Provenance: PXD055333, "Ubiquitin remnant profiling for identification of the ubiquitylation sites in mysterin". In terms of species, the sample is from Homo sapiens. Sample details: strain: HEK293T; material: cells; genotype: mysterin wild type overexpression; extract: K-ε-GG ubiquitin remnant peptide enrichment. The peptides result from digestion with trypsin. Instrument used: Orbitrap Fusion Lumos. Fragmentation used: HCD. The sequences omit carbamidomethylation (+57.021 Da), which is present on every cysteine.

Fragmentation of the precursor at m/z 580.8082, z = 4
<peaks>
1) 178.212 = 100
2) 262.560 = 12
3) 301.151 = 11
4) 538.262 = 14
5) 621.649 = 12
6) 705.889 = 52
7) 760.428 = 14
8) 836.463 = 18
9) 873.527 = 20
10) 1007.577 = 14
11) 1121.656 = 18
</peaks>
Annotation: 760.428 (y5), 873.527 (y6), 705.889 (y11²⁺), 301.151 (b3)
Leading candidate: VNSYWFITADHLIEK(+114.04)LRT
Posterior probability: 60%
Alternative assignments: none
Observed mass: 2319.204 Da